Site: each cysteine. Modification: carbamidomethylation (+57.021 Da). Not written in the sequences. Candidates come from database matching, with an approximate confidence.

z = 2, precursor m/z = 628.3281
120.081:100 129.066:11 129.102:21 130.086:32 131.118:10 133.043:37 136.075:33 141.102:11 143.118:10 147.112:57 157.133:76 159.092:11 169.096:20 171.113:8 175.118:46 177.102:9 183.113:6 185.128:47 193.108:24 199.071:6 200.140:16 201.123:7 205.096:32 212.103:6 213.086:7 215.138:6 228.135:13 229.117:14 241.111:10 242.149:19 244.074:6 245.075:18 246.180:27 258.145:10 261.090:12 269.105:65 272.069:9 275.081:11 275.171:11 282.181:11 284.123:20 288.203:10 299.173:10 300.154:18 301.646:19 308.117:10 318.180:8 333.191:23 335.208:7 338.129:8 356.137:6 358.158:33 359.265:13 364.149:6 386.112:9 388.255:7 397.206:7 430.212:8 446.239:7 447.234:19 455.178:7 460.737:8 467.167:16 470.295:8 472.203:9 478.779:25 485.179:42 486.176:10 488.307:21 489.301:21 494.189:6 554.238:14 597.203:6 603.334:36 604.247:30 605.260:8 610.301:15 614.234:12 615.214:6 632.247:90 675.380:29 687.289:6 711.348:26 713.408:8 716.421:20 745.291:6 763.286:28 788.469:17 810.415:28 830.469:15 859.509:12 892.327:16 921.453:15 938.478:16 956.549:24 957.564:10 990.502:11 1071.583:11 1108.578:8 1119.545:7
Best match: FGLQVTYNWK [0.99]
Formula: C61H86N14O15
Monoisotopic mass: 1254.6397 Da
Precursor error: +1.5 ppm
Intensity explained: 26%
Cleavages seen: 9 of 9
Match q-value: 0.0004
Termini: one end was not made by the enzyme
Order taken from the database: none
Annotated peaks: 120.081 imm F, 129.102 y1-H2O, 130.086 y1-NH3, 136.075 imm Y, 147.112 y1, 159.092 imm W, 177.102 a2, 205.096 b2, 299.173 GLQ internal, 318.180 b3, 333.191 y2, 430.212 y3-NH3, 446.239 b4, 447.234 y3, 460.737 y7-H2O^2, 610.301 y4, 711.348 y5, 810.415 y6, 921.453 y7-NH3, 938.478 y7, 1108.578 y9

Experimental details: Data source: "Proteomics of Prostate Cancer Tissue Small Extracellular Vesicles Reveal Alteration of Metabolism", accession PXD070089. Organism: Mus musculus. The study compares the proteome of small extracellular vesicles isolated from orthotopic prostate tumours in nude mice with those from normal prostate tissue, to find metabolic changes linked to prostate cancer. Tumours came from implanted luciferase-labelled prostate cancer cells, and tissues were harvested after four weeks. The peptides result from digestion with trypsin. Instrument = Q Exactive HF; fragmentation = HCD.